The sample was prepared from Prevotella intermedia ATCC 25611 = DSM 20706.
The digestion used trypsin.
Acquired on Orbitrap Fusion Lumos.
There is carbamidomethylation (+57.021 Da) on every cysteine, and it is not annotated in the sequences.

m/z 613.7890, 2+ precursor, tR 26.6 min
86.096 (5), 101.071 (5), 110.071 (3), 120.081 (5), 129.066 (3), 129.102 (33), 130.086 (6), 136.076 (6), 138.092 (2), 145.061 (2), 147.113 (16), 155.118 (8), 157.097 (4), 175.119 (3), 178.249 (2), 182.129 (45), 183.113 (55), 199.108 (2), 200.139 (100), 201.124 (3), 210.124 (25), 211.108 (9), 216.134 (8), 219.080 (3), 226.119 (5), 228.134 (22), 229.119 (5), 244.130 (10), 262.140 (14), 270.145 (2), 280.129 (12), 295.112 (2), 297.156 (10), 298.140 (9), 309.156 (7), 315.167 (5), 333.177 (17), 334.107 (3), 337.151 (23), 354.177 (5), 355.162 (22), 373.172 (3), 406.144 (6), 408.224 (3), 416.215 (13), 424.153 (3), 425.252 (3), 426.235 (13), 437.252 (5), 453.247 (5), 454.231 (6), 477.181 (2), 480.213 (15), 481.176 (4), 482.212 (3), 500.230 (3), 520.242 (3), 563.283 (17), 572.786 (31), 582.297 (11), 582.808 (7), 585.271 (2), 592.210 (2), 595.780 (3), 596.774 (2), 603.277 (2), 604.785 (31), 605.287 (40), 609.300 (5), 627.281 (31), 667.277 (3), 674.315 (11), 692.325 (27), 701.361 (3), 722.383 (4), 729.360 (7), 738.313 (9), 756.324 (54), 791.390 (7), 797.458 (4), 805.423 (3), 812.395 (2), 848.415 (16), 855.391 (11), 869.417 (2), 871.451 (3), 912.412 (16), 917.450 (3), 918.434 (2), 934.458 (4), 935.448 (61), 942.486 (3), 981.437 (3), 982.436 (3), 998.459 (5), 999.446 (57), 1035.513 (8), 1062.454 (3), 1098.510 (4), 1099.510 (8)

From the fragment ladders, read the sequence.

With a charge of 2+, the precursor at m/z 613.7890 amounts to 1225.563 Da as a neutral molecule.

Start at 19.018 (water plus a proton) and follow the y series from the C-terminus:
y1 147.113: +128.095 = K
y2 262.140: +115.027 = D
y3 333.177: +71.037 = A
y4 480.213: +147.036 = M(+15.99)
y5 627.281: +147.068 = F
y6 756.324: +129.043 = E
y7 855.391: +99.067 = V
y8 912.412: +57.021 = G
y9 999.446: +87.034 = S
y10 1098.510: +99.064 = V
Mass difference, last y ion to MH+: 128.06 = Q

Reading the b ions from the N-terminus, with a proton (1.007) as the start:
b2 228.134: +227.127 = possibly A + R, or L/I + N, or Q + V (order not shown)
b3 315.167: +87.033 = S

Spectrum assigned to QVSGVEFM(+15.99)ADK (calc. 1225.565 Da).

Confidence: 99%
Labelled peaks: 101.071 [a1+], 120.081 [F immonium], 129.102 [y1-H2O+], 130.086 [y1-NH3+], 145.061 [SG internal], 147.113 [y1+], 157.097 [GV internal], 200.139 [a2+], 201.124 [VE-CO internal], 210.124 [b2-H2O+], 211.108 [b2-NH3+], 219.080 [M(+15.99)A internal], 228.134 [b2+], 229.119 [VE internal], 244.130 [y2-H2O+], 262.140 [y2+], 295.112 [FM(+15.99) internal], 297.156 [b3-H2O+], 298.140 [b3-NH3+], 315.167 [b3+], 333.177 [y3+], 334.107 [M(+15.99)AD internal], 354.177 [b4-H2O+], 355.162 [b4-NH3+], 373.172 [SGVE internal], 406.144 [EFM(+15.99)-H2O internal], 416.215 [y4-CH4SO+], 424.153 [EFM(+15.99) internal], 453.247 [b5-H2O+], 454.231 [b5-NH3+], 480.213 [y4+], 481.176 [FM(+15.99)AD internal], 500.230 [y9++], 563.283 [y5-CH4SO+], 604.785 [precursor-H2O++], 605.287 [precursor-H2O++ iso1], 627.281 [y5+], 692.325 [y6-CH4SO+], 729.360 [b7-H2O+], 738.313 [y6-H2O+], 756.324 [y6+], 791.390 [y7-CH4SO+], 848.415 [y8-CH4SO+], 855.391 [y7+], 912.412 [y8+], 935.448 [y9-CH4SO+], 981.437 [y9-H2O+], 982.436 [y9-H2O+ iso1], 999.446 [y9+], 1062.454 [b10-H2O+], 1098.510 [y10+]